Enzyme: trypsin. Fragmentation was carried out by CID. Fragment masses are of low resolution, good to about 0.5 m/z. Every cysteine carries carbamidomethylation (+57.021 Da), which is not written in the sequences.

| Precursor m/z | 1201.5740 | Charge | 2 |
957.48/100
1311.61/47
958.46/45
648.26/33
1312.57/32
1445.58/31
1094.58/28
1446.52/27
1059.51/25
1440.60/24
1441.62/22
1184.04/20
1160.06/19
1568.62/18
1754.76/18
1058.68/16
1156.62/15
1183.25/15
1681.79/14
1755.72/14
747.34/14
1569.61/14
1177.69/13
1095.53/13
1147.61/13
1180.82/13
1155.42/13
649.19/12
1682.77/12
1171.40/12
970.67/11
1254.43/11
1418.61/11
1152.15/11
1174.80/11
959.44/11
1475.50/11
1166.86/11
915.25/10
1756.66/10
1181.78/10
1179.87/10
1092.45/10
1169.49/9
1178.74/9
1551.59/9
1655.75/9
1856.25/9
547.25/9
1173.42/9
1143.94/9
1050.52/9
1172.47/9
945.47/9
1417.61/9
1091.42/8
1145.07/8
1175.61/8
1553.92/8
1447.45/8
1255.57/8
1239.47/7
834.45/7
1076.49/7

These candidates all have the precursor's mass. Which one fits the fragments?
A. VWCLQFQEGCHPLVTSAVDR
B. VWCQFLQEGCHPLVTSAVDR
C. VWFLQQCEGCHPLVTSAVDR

Answer B: VWCQFLQEGCHPLVTSAVDR.

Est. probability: 0.99
Explained peaks:
  957.48 y9
  1311.61 y12
  958.46 y9 isotope
  648.26 y6
  1312.57 y12 isotope
  1445.58 b11
  1094.58 y10
  1446.52 b11 isotope
  1440.60 y13
  1441.62 y13 isotope
  1568.62 y14
  1754.76 b14
  1681.79 y15
  1755.72 b14 isotope
  747.34 y7
  1569.61 y14 isotope
  1095.53 y10 isotope
  649.19 y6 isotope
  1682.77 y15 isotope
  1254.43 y11
  1152.15 y19 2+
  1655.75 b13
  547.25 y5
  945.47 b7-NH3
  1417.61 a11
  1091.42 b8
  1255.57 y11 isotope
  834.45 b6
  1076.49 y10-H2O